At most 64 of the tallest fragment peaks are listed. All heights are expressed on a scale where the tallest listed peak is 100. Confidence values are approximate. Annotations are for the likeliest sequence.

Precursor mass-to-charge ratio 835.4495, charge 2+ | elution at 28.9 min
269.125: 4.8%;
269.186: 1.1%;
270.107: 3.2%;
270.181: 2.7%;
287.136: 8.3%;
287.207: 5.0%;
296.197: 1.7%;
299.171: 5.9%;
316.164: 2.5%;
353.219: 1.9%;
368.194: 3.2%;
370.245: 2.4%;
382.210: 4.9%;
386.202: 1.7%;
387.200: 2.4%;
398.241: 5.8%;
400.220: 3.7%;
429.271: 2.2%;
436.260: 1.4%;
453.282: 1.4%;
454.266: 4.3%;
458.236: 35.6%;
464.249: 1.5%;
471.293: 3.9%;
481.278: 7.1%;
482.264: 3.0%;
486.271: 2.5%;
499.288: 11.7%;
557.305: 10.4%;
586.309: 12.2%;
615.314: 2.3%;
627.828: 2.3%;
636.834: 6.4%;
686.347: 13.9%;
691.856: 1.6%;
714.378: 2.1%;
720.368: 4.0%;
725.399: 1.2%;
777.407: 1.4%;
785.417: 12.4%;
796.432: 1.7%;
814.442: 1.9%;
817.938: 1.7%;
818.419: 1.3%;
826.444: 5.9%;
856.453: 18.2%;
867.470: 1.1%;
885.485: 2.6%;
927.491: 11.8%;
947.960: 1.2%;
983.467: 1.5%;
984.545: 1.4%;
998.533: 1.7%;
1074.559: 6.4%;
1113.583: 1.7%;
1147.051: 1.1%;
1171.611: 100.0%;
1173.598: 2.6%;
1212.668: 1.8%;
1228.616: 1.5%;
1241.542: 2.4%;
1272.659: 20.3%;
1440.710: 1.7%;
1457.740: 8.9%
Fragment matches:
458.236 → y4
557.305 → y5 +V
686.347 → y6 +E
785.417 → y7 +V
856.453 → y8 +A
927.491 → y9 +A
464.249 → y9++
1074.559 → y10 +F
1171.611 → y11 +P
586.309 → y11++
1272.659 → y12 +T
636.834 → y12++
1457.740 → y14 +GQ
270.181 → b3 +VLG
398.241 → b4 +Q
499.288 → b5 +T
814.442 → b8 +PFA
885.485 → b9 +A
984.545 → b10 +V
1212.668 → b12 +EV
627.828 → y12-H2O++
691.856 → y13-H2O++
1440.710 → y14-NH3
720.368 → y14-H2O++
777.407 → y15-NH3++
481.278 → b5-H2O
482.264 → b5-NH3
725.399 → b7-H2O
796.432 → b8-H2O
867.470 → b9-H2O
370.245 → a4
471.293 → a5
826.444 → precursor-H2O++
269.125 → int GQT-H2O
287.136 → int GQT
299.171 → int LGQ
316.164 → int PFA
387.200 → int PFAA
400.220 → int LGQT
486.271 → int PFAAV
615.314 → int PFAAVE
Plausible peptides:
1. VLGQTPFAAVEVPEGR [0.99]
Mods: none; Calculated mass: 1668.8835 Da; Mass error: +0.6 ppm; Explained intensity: 88%

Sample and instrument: The sample was sourced from Myxococcus xanthus DK 1622. The sample: strain: DK1622 background; material: cells. The peptides come from proteins digested with trypsin. Acquired on Orbitrap Exploris 480 with HCD.